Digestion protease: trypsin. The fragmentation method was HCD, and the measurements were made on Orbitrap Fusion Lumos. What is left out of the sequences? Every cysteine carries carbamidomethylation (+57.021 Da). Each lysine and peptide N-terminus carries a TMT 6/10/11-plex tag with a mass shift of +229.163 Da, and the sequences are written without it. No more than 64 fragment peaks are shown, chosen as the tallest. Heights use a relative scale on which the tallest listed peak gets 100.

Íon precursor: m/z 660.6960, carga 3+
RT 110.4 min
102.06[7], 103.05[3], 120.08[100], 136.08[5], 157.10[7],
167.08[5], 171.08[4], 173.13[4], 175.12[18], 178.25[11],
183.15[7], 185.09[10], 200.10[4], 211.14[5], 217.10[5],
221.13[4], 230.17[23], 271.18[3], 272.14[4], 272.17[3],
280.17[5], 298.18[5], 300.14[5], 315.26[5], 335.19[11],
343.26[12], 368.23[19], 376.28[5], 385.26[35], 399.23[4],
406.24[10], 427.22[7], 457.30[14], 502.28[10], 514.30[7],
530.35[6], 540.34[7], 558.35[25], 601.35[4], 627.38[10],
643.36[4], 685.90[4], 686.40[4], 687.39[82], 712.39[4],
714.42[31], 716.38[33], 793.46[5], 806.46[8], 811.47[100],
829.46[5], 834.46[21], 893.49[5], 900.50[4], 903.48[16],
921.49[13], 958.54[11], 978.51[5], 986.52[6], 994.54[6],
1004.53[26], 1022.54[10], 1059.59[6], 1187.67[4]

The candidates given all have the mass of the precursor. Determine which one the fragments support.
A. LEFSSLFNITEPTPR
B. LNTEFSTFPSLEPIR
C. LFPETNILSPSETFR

Answer: B (LNTEFSTFPSLEPIR).

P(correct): 0.99
Interpreted peaks:
- 175.12: y1
- 385.26: y3
- 514.30: y4
- 627.38: y5
- 714.42: y6
- 811.47: y7
- 406.24: y7^2
- 958.54: y8
- 1059.59: y9
- 343.26: b1
- 457.30: b2
- 558.35: b3
- 687.39: b4
- 834.46: b5
- 921.49: b6
- 1022.54: b7
- 271.18: y2-NH3
- 368.23: y3-NH3
- 793.46: y7-H2O
- 540.34: b3-H2O
- 903.48: b6-H2O
- 1004.53: b7-H2O
- 315.26: a1
- 530.35: a3
- 806.46: a5
- 893.49: a6
- 994.54: a7
- 157.10: internal PS-CO
- 167.08: internal PS-H2O
- 183.15: internal PI-CO
- 185.09: internal PS
- 211.14: internal PI
- 280.17: internal PSL-H2O
- 298.18: internal PSL
- 427.22: internal PSLE
- 102.06: imm. E
- 120.08: imm. F
- 230.17: whole tag